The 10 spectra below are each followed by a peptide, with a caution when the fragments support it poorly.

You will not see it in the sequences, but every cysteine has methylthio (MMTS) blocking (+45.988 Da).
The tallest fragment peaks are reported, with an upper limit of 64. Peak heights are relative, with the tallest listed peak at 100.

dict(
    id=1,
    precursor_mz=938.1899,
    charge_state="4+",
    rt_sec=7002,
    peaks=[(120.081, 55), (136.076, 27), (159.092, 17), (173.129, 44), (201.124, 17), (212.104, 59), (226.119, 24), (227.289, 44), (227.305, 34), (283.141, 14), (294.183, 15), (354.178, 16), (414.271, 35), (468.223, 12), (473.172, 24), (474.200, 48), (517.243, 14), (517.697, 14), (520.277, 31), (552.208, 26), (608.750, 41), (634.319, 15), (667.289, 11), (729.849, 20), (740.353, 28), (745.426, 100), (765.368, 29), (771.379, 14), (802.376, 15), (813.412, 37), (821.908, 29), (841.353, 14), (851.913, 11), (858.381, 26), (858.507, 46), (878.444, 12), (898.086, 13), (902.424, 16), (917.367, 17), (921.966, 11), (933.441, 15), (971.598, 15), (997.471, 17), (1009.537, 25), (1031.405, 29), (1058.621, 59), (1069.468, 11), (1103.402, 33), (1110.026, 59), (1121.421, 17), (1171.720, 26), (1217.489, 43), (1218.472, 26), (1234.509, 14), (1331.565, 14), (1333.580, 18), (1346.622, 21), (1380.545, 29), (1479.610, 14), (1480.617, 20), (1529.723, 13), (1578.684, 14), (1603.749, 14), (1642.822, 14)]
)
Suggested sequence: SIPNAGQEGGFPNFDPQQYVNTMQQVMHNPEFK, very likely, 90%
Monoisotopic mass: 3748.7039 Da
Precursor error: +7.1 ppm
Interpreted peaks:
294.183  y2
520.277  y4
634.319  y5
771.379  y6
902.424  y7
1603.749  y13
802.376  y13^2+
851.913  y14^2+
933.441  y15^2+
997.471  y16^2+
1110.026  y18^2+
740.353  y18^3+
1346.622  y22^2+
898.086  y22^3+
201.124  b2
173.129  a2
283.141  int. PNA
354.178  int. PQQ
468.223  int. PNAGQ
474.200  int. PNFD
517.243  int. PQQY
120.081  Imm-F
136.076  Imm-Y

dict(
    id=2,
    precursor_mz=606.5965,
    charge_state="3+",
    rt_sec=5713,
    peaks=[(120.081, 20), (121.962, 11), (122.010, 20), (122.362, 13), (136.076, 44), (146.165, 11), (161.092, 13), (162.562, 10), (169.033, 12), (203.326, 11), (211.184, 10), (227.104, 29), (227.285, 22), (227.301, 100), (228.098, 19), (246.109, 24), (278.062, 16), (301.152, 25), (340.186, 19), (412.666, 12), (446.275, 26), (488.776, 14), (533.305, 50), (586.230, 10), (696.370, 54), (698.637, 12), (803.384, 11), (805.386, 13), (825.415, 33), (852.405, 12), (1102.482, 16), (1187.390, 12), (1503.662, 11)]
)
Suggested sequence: TSGMPEICQEYSGTLR, very likely, 90%
Monoisotopic mass: 1816.7794 Da
Precursor error: -6.4 ppm
Interpreted peaks:
446.275  y4
533.305  y5
696.370  y6
825.415  y7
1102.482  y9
246.109  b3
228.098  b3-18
161.092  a2
340.186  int. PEI
136.076  Imm-Y

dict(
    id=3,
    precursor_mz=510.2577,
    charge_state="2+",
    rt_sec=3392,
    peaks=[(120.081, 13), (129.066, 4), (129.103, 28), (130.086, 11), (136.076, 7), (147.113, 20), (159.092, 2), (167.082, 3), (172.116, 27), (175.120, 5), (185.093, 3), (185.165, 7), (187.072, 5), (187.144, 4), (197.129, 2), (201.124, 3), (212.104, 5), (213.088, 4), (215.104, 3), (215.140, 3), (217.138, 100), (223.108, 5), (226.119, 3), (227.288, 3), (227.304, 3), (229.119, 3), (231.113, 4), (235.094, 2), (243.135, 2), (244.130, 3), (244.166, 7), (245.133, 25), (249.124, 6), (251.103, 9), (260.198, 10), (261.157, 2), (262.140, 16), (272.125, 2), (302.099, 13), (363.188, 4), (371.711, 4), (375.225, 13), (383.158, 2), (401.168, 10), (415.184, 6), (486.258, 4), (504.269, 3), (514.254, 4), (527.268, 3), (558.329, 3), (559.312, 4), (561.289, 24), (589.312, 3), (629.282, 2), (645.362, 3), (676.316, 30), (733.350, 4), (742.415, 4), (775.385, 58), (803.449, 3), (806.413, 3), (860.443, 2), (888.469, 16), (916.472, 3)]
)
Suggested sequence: MLVDGEIDK, near certain, 99%
Monoisotopic mass: 1018.5005 Da
Precursor error: +0.3 ppm
Interpreted peaks:
147.113  y1
262.140  y2
375.225  y3
504.269  y4
561.289  y5
676.316  y6
775.385  y7
888.469  y8
245.133  b2
129.103  y1-18
130.086  y1-17
244.130  y2-18
486.258  y4-18
217.138  a2
187.072  int. GE
201.124  int. ID-28
215.104  int. VD
215.140  int. EI-28
229.119  int. ID
243.135  int. EI
272.125  int. VDG
302.099  int. DGE
401.168  int. VDGE
415.184  int. DGEI

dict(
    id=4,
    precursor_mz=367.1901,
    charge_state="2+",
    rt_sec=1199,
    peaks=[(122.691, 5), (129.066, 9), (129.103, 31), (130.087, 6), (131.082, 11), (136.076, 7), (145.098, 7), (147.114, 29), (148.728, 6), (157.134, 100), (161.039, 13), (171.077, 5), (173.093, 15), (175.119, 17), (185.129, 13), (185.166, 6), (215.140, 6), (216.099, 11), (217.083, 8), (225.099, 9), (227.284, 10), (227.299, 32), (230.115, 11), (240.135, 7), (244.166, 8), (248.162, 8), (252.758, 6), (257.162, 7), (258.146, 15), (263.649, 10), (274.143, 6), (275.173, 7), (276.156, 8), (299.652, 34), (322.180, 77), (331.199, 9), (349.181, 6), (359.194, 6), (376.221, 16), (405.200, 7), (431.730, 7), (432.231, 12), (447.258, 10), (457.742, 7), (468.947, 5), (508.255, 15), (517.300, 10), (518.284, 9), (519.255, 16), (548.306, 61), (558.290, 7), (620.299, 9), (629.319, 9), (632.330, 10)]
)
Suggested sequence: TDVSSPK, very likely, 90%
Monoisotopic mass: 732.3654 Da
Precursor error: +0.4 ppm
Interpreted peaks:
147.114  y1
244.166  y2
331.199  y3
517.300  y5
632.330  y6
217.083  b2
129.103  y1-18
130.087  y1-17

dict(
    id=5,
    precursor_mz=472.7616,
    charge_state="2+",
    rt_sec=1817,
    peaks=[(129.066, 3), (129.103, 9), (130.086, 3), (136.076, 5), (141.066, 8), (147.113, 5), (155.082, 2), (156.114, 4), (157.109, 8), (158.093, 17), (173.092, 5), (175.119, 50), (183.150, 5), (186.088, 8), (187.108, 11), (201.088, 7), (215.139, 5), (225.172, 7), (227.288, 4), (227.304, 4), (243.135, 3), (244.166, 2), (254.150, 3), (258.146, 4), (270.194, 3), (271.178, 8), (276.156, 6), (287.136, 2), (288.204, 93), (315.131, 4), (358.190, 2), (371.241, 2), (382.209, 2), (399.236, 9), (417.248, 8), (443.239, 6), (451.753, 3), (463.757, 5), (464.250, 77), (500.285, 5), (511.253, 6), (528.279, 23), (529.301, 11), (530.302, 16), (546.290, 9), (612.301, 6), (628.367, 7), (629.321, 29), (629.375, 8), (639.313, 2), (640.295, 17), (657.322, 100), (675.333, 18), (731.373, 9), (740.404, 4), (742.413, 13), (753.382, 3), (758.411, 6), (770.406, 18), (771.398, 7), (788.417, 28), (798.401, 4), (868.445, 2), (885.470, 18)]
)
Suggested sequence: RLEEEIR, near certain, 99%
Monoisotopic mass: 943.5087 Da
Precursor error: -0.0 ppm
Interpreted peaks:
175.119  y1
288.204  y2
417.248  y3
546.290  y4
675.333  y5
788.417  y6
270.194  b2
399.236  b3
528.279  b4
657.322  b5
770.406  b6
157.109  y1-18
158.093  y1-17
271.178  y2-17
771.398  y6-17
382.209  b3-17
511.253  b4-17
639.313  b5-18
640.295  b5-17
753.382  b6-17
371.241  a3
500.285  a4
742.413  a6
463.757  precursor-18^2+
464.250  precursor-17^2+
215.139  int. LE-28
243.135  int. LE

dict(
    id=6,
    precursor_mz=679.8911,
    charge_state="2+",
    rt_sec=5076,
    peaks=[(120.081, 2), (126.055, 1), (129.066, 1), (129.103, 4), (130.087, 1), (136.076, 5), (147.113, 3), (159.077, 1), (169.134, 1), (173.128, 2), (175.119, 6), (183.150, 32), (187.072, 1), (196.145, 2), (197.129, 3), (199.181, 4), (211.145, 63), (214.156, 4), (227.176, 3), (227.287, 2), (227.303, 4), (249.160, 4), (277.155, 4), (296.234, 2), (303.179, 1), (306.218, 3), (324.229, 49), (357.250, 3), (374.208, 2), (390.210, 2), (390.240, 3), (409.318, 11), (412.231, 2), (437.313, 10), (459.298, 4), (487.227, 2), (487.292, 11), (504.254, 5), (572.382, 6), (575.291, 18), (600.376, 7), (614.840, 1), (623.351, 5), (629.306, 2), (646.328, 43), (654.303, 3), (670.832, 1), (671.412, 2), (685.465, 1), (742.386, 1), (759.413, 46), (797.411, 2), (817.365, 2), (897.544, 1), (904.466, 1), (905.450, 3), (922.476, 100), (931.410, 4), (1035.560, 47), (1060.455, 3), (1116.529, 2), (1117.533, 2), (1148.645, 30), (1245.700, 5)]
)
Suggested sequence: LPLIYLAANSGAR, near certain, 99%
Monoisotopic mass: 1357.7718 Da
Precursor error: -3.0 ppm
Interpreted peaks:
175.119  y1
303.179  y3
390.210  y4
504.254  y5
575.291  y6
646.328  y7
759.413  y8
922.476  y9
1035.560  y10
1148.645  y11
1245.700  y12
623.351  y12^2+
211.145  b2
324.229  b3
437.313  b4
600.376  b5
487.227  y5-17
629.306  y7-17
742.386  y8-17
904.466  y9-18
905.450  y9-17
614.840  y12-17^2+
306.218  b3-18
183.150  a2
296.234  a3
409.318  a4
572.382  a5
129.066  int. GA
199.181  int. LI-28
227.176  int. LI
249.160  int. IY-28
277.155  int. IY
390.240  int. LIY
487.292  int. PLIY
671.412  int. PLIYLA
136.076  Imm-Y

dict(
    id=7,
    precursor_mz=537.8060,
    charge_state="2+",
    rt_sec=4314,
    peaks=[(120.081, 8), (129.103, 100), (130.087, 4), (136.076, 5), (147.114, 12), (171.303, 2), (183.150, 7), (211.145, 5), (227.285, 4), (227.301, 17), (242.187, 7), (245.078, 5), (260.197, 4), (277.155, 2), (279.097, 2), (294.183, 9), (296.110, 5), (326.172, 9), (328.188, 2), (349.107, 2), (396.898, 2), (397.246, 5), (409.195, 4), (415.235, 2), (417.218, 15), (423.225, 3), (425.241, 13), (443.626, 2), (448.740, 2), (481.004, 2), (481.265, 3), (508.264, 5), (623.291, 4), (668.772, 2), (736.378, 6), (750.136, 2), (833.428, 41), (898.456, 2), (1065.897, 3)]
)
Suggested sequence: LKPIDVLCK, near certain, 99%
Monoisotopic mass: 1073.5977 Da
Precursor error: -0.2 ppm
Interpreted peaks:
147.114  y1
296.110  y2
409.195  y3
508.264  y4
623.291  y5
736.378  y6
833.428  y7
417.218  y7^2+
481.265  y8^2+
242.187  b2
129.103  y1-18
130.087  y1-17
326.172  int. PID
328.188  int. IDV
425.241  int. PIDV

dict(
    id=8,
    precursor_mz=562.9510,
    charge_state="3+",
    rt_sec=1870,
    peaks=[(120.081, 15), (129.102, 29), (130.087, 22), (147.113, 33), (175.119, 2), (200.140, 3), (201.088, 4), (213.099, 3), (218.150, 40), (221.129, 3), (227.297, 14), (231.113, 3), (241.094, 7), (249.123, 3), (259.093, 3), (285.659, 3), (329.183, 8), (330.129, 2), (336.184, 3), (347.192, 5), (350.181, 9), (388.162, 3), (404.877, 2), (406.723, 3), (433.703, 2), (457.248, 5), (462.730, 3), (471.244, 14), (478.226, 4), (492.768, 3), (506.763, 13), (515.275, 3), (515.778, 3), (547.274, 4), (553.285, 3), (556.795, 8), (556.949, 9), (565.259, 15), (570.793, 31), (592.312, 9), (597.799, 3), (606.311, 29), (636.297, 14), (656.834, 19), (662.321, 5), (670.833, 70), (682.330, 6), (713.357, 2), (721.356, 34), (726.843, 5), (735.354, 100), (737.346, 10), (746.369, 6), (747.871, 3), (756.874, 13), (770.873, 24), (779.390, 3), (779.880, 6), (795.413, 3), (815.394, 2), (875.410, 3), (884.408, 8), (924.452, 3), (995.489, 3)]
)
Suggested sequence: RRQEELEAQAEEAK, near certain, 99%
Monoisotopic mass: 1685.8333 Da
Precursor error: -1.2 ppm
Interpreted peaks:
147.113  y1
218.150  y2
347.192  y3
547.274  y5
746.369  y7
875.410  y8
285.659  b4^2+
350.181  b5^2+
406.723  b6^2+
471.244  b7^2+
506.763  b8^2+
570.793  b9^2+
606.311  b10^2+
670.833  b11^2+
735.354  b12^2+
770.873  b13^2+
129.102  y1-18
130.087  y1-17
200.140  y2-18
329.183  y3-18
756.874  y13-18^2+
553.285  b4-17
682.330  b5-17
795.413  b6-17
924.452  b7-17
462.730  b7-17^2+
995.489  b8-17
597.799  b10-17^2+
662.321  b11-17^2+
726.843  b12-17^2+
556.949  precursor-18^3+
201.088  int. EA
259.093  int. EE
330.129  int. AEE

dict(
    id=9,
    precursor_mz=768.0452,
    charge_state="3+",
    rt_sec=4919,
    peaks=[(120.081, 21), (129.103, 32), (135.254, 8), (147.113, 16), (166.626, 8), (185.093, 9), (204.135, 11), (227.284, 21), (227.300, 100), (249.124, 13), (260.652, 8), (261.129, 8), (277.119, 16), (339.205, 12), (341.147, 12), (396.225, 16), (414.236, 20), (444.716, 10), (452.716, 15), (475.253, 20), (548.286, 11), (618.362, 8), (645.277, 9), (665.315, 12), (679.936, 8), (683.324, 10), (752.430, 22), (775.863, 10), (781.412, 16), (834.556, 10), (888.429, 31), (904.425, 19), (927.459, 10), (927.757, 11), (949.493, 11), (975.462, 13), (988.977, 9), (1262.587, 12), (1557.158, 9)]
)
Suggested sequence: GDKLPLGAPSLM[Oxidation]MSPQDVNMGK, toss-up, 50%; GDKLPLGAPSLMM[Oxidation]SPQDVNMGK, toss-up, 40%
Interpreted peaks for the first candidate:
147.113  y1
204.135  y2
548.286  y5
888.429  y8
444.716  y8^2+
975.462  y9
775.863  y14^2+
414.236  b4
752.430  b8
927.459  b18^2+
129.103  y1-18
396.225  b4-18
339.205  int. PLGA
341.147  int. PQD

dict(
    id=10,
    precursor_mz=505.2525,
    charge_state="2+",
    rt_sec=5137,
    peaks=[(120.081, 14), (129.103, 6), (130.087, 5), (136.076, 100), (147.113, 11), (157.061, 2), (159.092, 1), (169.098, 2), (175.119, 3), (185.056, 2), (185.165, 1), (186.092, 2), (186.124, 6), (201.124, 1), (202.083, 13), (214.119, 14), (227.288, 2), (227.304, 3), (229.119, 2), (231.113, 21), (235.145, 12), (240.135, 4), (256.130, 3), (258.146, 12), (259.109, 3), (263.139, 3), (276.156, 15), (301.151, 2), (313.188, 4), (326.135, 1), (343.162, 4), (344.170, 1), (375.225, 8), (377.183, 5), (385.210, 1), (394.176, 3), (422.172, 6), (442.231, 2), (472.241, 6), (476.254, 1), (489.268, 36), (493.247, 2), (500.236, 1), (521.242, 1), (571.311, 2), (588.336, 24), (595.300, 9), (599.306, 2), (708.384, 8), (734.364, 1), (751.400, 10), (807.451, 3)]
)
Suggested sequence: [Gln->pyro-Glu]-QFYVNVEK, near certain, 99%
Monoisotopic mass: 1008.4916 Da
Precursor error: -1.2 ppm
Interpreted peaks:
147.113  y1
276.156  y2
375.225  y3
489.268  y4
588.336  y5
751.400  y6
259.109  b2
422.172  b3
521.242  b4
129.103  y1-18
130.087  y1-17
258.146  y2-18
472.241  y4-17
571.311  y5-17
231.113  a2
394.176  a3
493.247  a4
186.124  int. VN-28
201.124  int. VE-28
214.119  int. VN
229.119  int. VE
235.145  int. YV-28
263.139  int. YV
313.188  int. VNV
343.162  int. NVE
377.183  int. YVN
442.231  int. VNVE
476.254  int. YVNV
120.081  Imm-F
136.076  Imm-Y

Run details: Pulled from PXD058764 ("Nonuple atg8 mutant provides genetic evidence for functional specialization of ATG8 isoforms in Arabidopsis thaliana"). The sample under study is from Arabidopsis thaliana. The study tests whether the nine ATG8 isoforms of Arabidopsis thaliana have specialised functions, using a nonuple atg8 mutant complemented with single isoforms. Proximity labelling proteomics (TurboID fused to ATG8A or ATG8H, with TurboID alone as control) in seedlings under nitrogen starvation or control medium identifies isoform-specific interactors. Sample details: strain: Col-0; material: seedlings, 7-day-old; extract: streptavidin pull-down of biotinylated proteins, on-bead trypsin digest. Protein cleavage by trypsin. Peptides were fragmented with HCD and the spectra were recorded on Orbitrap Exploris 480.